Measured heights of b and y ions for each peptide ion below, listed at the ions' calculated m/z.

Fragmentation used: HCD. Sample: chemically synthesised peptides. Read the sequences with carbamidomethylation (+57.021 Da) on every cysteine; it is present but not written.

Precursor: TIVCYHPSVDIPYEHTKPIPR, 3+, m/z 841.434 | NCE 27
  175.12|70 [y1]
  215.14|190 [b2]
  272.17|40 [y2]
  314.21|110 [b3]
  424.76|220 [y7^2]
  482.31|210 [y4]
  489.28|60 [y8^2]
  610.40|140 [y5]
  619.34|440 [y10^2]
  637.30|70 [b5]
  675.88|619 [y11^2]
  711.45|130 [y6]
  774.36|310 [b6]
  826.44|80 [y14^2]
  848.51|170 [y7]
  874.97|999 [y15^2]
  906.42|60 [b15^2]
  943.50|370 [y16^2]
  956.95|90 [b16^2]
  977.55|60 [y8]
  1025.03|120 [y17^2]
  1105.05|150 [y18^2]
  1154.58|90 [y19^2]
  1172.54|300 [b10]
  1237.67|210 [y10]
  1285.62|230 [b11]
  1674.78|50 [b14]

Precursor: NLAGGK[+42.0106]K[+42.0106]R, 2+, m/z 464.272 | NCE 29
  228.13|300 [b2]
  286.68|30 [y4^2]
  299.17|110 [b3]
  315.19|50 [y5^2]
  345.22|30 [y2]
  350.71|60 [y6^2]
  356.19|10 [b4]
  407.25|10 [y7^2]
  515.33|20 [y3]
  572.35|90 [y4]
  629.37|669 [y5]
  700.41|999 [y6]

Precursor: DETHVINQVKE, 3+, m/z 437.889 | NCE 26
  148.06|430 [y1]
  242.10|20 [b4^2]
  245.08|290 [b2]
  252.14|40 [y4^2]
  276.16|400 [y2]
  309.17|50 [y5^2]
  375.22|310 [y3]
  405.19|80 [b7^2]
  483.18|320 [b4]
  483.77|130 [y8^2]
  503.28|180 [y4]
  534.30|999 [y9^2]
  582.25|539 [b5]
  598.82|180 [y10^2]
  617.33|430 [y5]
  695.34|180 [b6]
  730.41|110 [y6]
  809.38|80 [b7]
  829.48|180 [y7]
  937.44|50 [b8]

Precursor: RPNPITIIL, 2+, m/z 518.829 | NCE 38
  132.10|190 [y1]
  233.13|50 [b4^2]
  245.19|220 [y2]
  254.16|110 [b2]
  289.67|50 [b5^2]
  340.20|180 [b6^2]
  368.20|210 [b3]
  465.26|20 [b4]
  578.34|110 [b5]
  679.39|919 [b6]
  792.47|999 [b7]
  905.56|120 [b8]

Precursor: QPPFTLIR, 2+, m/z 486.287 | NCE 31
  175.12|100 [y1]
  288.20|70 [y2]
  373.73|260 [y6^2]
  401.29|100 [y3]
  422.26|40 [y7^2]
  502.33|240 [y4]
  649.40|170 [y5]
  746.46|999 [y6]

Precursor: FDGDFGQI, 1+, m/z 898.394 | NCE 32
  260.16|90 [y2]
  263.10|669 [b2]
  320.12|470 [b3]
  435.15|999 [b4]
  464.25|60 [y4]
  582.22|110 [b5]
  639.24|80 [b6]
  767.30|100 [b7]

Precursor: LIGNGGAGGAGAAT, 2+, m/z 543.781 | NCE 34
  120.07|999 [y1]
  191.10|350 [y2]
  227.18|180 [b2]
  284.20|60 [b3]
  398.24|30 [b4]
  697.36|120 [b9]
  768.40|40 [b10]
  825.42|250 [b11]
  896.46|80 [b12]

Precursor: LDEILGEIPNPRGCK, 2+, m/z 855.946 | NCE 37
  147.11|20 [y1]
  229.12|509 [b2]
  358.16|949 [b3]
  364.16|20 [y3]
  414.71|50 [y7^2]
  471.24|180 [b4]
  617.32|170 [y5]
  620.83|20 [y11^2]
  731.36|30 [y6]
  770.39|20 [b7]
  828.41|999 [y7]
  941.50|300 [y8]
  1070.54|120 [y9]
  1127.56|739 [y10]
  1240.65|390 [y11]
  1353.73|20 [y12]

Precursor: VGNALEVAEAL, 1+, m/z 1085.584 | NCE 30
  271.14|244 [b3]
  342.18|425 [b4]
  455.26|287 [b5]
  584.30|999 [b6]
  683.37|457 [b7]
  754.41|383 [b8]
  883.45|181 [b9]
  954.49|149 [b10]

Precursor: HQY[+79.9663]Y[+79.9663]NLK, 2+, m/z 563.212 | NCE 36
  147.11|999 [y1]
  260.20|260 [y2]
  266.12|559 [b2]
  509.15|390 [b3]
  752.18|120 [b4]
  860.30|110 [y5]
  866.23|869 [b5]
  979.31|120 [b6]

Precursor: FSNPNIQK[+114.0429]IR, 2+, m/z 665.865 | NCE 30
  175.12|170 [y1]
  235.11|110 [b2]
  288.20|90 [y2]
  349.15|50 [b3]
  446.20|30 [b4]
  491.79|819 [y7^2]
  530.34|110 [y3]
  548.81|100 [y8^2]
  560.25|30 [b5]
  658.40|400 [y4]
  673.33|30 [b6]
  771.48|260 [y5]
  885.53|200 [y6]
  982.58|999 [y7]
  1096.62|90 [y8]
  1183.65|40 [y9]

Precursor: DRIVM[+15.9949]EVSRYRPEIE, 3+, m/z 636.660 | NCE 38
  148.06|513 [y1]
  261.14|270 [y2]
  272.14|351 [b2]
  316.17|108 [b5^2]
  380.69|27 [b6^2]
  385.22|162 [b3]
  473.74|27 [b8^2]
  481.76|189 [y7^2]
  484.29|324 [b4]
  487.24|216 [y4]
  525.27|81 [y8^2]
  551.79|54 [b9^2]
  574.81|999 [y9^2]
  631.32|270 [b5]
  639.33|216 [y10^2]
  643.34|135 [y5]
  712.85|81 [y11^2]
  760.37|216 [b6]
  762.38|162 [y12^2]
  806.40|270 [y6]
  818.92|108 [y13^2]
  946.47|27 [b8]

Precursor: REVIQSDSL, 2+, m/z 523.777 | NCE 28
  132.10|320 [y1]
  219.13|659 [y2]
  249.66|20 [b4^2]
  286.15|30 [b2]
  313.68|170 [b5^2]
  334.16|40 [y3]
  385.22|250 [b3]
  414.71|20 [b7^2]
  421.19|50 [y4]
  458.23|180 [b8^2]
  498.30|789 [b4]
  549.25|60 [y5]
  626.36|929 [b5]
  662.34|20 [y6]
  713.39|260 [b6]
  828.42|999 [b7]
  915.45|500 [b8]

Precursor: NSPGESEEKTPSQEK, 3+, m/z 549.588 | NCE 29
  147.11|20 [y1]
  202.08|140 [b2]
  276.16|10 [y2]
  294.65|20 [y5^2]
  345.18|10 [y6^2]
  473.75|20 [y8^2]
  581.78|40 [y10^2]
  588.30|110 [y5]
  646.30|30 [y11^2]
  674.82|170 [y12^2]
  689.35|60 [y6]
  723.34|999 [y13^2]
  766.86|30 [y14^2]
  817.44|20 [y7]
  946.48|10 [y8]